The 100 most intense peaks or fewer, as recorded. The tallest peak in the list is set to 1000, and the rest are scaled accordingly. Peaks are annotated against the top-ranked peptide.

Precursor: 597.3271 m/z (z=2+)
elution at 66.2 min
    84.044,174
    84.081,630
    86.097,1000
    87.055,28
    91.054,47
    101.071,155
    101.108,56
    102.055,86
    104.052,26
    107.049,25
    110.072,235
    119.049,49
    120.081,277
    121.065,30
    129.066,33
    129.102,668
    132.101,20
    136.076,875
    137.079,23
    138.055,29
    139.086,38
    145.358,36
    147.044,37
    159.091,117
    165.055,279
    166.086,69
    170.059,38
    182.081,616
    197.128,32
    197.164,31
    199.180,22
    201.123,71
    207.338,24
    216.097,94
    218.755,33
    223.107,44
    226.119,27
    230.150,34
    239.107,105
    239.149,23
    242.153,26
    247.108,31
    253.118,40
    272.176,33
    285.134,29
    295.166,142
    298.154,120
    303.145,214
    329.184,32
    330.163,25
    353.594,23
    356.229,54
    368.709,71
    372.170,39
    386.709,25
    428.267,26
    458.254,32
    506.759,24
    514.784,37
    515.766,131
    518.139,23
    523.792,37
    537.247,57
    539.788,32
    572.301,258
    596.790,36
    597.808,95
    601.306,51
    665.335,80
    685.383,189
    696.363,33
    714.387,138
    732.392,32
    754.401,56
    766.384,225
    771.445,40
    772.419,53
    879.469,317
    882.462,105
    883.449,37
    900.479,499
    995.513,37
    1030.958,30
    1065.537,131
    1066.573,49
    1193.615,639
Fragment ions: 166.086 is y(1) +F; 303.145 is y(2) +H; 537.247 is y(4) +SF; 665.335 is y(5) +K; 766.384 is y(6) +T; 879.469 is y(7) +L; 1065.537 is y(8) +W; 428.267 is b(3) +KWL; 514.784 is b(8)(2+); 285.134 is y(2)-H2O; 298.154 is b(2)-NH3; 101.108 is a(1); 84.081 is immonium K-NH3; 86.097 is immonium L/I; 110.072 is immonium H; 120.081 is immonium F; 159.091 is immonium W
Putative peptide: KWLTKSFHF
Estimated probability: 0.99
Mods: none
Elemental formula: C60H84N14O12
Theoretical neutral mass: 1192.6393 Da
Precursor error: +0.3 ppm
Share of listed intensity explained: 34%
Bonds covered: 7 of 8
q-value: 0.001
Source protein: Solute carrier family 35 member C2 (SLC35C2, Q9NQQ7)
Position in protein: 36-44
Protein's organism: Homo sapiens
Observed mass: 1192.640 Da
Order not shown by the fragments: S6-F7

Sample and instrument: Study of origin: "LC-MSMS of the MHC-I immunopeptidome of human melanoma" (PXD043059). Material from Homo sapiens was analysed. Experimental condition: extract: MHC class I immunoprecipitated peptides. Enzyme field: none; sample not digested. Spectra from orbitrap.